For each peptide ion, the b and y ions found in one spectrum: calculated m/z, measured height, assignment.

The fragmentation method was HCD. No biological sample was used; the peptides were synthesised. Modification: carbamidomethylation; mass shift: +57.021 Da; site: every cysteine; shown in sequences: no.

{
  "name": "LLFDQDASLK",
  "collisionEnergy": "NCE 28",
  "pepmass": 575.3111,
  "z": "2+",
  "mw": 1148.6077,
  "peak_list": [[923.447,1.000,"y_8"],[227.175,0.344,"b_2"],[776.378,0.253,"y_7"],[462.227,0.158,"y_8++"],[661.352,0.092,"y_6"],[1036.531,0.091,"y_9"],[518.769,0.057,"y_9++"],[147.113,0.044,"y_1"],[267.150,0.043,"y_5++"],[533.293,0.041,"y_5"],[418.266,0.039,"y_4"],[347.229,0.033,"y_3"],[374.244,0.019,"b_3"],[617.329,0.015,"b_5"],[260.197,0.013,"y_2"],[1003.509,0.011,"b_9"],[489.271,0.006,"b_4"]]
}

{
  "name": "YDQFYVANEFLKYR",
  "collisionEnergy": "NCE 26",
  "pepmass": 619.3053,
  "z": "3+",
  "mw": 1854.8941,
  "peak_list": [[651.846,1.000,"y_10++"],[725.380,0.872,"y_11++"],[570.314,0.538,"y_9++"],[520.780,0.432,"y_8++"],[846.923,0.421,"y_13++"],[789.409,0.404,"y_12++"],[407.156,0.297,"b_3"],[279.098,0.287,"b_2"],[1040.552,0.120,"y_8"],[554.225,0.109,"b_4"],[485.261,0.089,"y_7++"],[338.182,0.072,"y_2"],[969.515,0.062,"y_7"],[466.277,0.058,"y_3"],[579.361,0.047,"y_4"],[1139.621,0.039,"y_9"],[175.119,0.034,"y_1"],[717.288,0.033,"b_5"],[855.472,0.029,"y_6"],[363.719,0.027,"y_5++"],[428.240,0.019,"y_6++"],[1302.684,0.019,"y_10"],[816.356,0.014,"b_6"]]
}

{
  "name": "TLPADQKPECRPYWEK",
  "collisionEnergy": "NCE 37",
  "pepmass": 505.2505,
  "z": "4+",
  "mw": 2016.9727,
  "peak_list": [[632.793,1.000,"y_9++"],[1264.578,0.721,"y_9"],[147.113,0.481,"y_1"],[215.139,0.479,"b_2"],[601.954,0.286,"y_14+++"],[696.840,0.286,"y_10++"],[519.745,0.247,"y_7++"],[697.348,0.225,"b_12++"],[853.901,0.208,"y_13++"],[276.155,0.163,"y_2"],[569.603,0.159,"y_13+++"],[818.383,0.138,"y_12++"],[1038.483,0.137,"y_7"],[462.235,0.116,"y_3"],[722.351,0.114,"y_5"],[760.869,0.085,"y_11++"],[1167.525,0.081,"y_8"],[584.266,0.077,"y_8++"],[545.924,0.068,"y_12+++"],[422.197,0.058,"y_9+++"],[878.452,0.043,"y_6"],[1392.673,0.027,"y_10"],[507.582,0.019,"y_11+++"],[1393.689,0.019,"b_12"],[626.314,0.015,"b_6"],[361.679,0.012,"y_5++"]]
}

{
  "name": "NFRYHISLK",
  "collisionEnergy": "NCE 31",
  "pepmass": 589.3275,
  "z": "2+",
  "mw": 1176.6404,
  "peak_list": [[459.733,1.000,"b_7++"],[147.113,0.993,"y_1"],[718.342,0.932,"b_5"],[260.197,0.413,"y_2"],[918.458,0.367,"b_7"],[416.217,0.337,"b_6++"],[831.426,0.304,"b_6"]]
}

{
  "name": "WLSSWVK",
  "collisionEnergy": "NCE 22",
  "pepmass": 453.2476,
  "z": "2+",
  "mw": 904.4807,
  "peak_list": [[606.325,1.000,"y_5"],[719.409,0.305,"y_6"],[300.171,0.230,"b_2"],[147.113,0.081,"y_1"],[519.293,0.057,"y_4"],[246.181,0.040,"y_2"],[432.261,0.011,"y_3"]]
}

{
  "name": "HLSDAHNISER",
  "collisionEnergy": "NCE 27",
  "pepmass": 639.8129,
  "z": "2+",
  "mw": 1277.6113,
  "peak_list": [[1028.476,1.000,"y_9"],[251.150,0.777,"b_2"],[571.283,0.202,"y_10++"],[826.417,0.172,"y_7"],[1141.560,0.167,"y_10"],[175.119,0.124,"y_1"],[941.444,0.112,"y_8"],[453.209,0.096,"b_4"],[755.379,0.074,"y_6"],[514.741,0.069,"y_9++"],[618.321,0.066,"y_5"],[661.305,0.052,"b_6"],[524.246,0.045,"b_5"]]
}

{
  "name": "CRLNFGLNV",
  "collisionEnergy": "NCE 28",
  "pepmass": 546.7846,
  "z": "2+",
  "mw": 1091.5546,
  "peak_list": [[861.440,1.000,"b_7"],[748.356,0.637,"b_6"],[232.129,0.470,"y_2"],[975.483,0.233,"b_8"],[118.086,0.210,"y_1"],[544.266,0.205,"b_4"],[374.682,0.164,"b_6++"],[691.334,0.123,"b_5"],[663.346,0.101,"y_6"]]
}

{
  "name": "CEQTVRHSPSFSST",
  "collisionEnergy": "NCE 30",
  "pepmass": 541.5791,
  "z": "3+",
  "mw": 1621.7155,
  "peak_list": [[591.770,1.000,"b_10++"],[120.066,0.982,"y_1"],[708.820,0.613,"b_12++"],[665.304,0.535,"b_11++"],[499.727,0.507,"b_8++"],[207.098,0.457,"y_2"],[998.447,0.365,"b_8"],[290.081,0.234,"b_2"],[911.415,0.188,"b_7"],[752.336,0.148,"b_13++"],[774.356,0.126,"b_6"],[548.254,0.115,"b_9++"],[456.211,0.112,"b_7++"],[418.139,0.111,"b_3"],[519.187,0.040,"b_4"],[625.283,0.038,"y_6"],[387.682,0.038,"b_6++"],[1182.532,0.027,"b_10"],[667.328,0.025,"y_12++"]]
}

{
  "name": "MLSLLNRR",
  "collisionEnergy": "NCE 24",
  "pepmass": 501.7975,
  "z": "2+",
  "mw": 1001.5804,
  "peak_list": [[245.132,1.000,"b_2"],[175.119,0.921,"y_1"],[828.476,0.615,"b_7"],[758.463,0.558,"y_6"],[379.735,0.489,"y_6++"],[332.164,0.378,"b_3"],[436.277,0.315,"y_7++"],[445.263,0.188,"y_3"],[336.219,0.185,"y_5++"],[558.347,0.151,"y_4"],[671.431,0.122,"y_5"],[871.547,0.094,"y_7"],[331.220,0.083,"y_2"]]
}

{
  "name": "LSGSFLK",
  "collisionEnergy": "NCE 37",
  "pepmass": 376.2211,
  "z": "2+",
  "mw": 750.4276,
  "peak_list": [[260.197,1.000,"y_2"],[147.113,0.877,"y_1"],[638.351,0.556,"y_6"],[551.319,0.247,"y_5"],[407.265,0.224,"y_3"],[201.123,0.179,"b_2"],[494.297,0.132,"y_4"],[492.245,0.071,"b_5"],[345.177,0.031,"b_4"],[258.145,0.019,"b_3"]]
}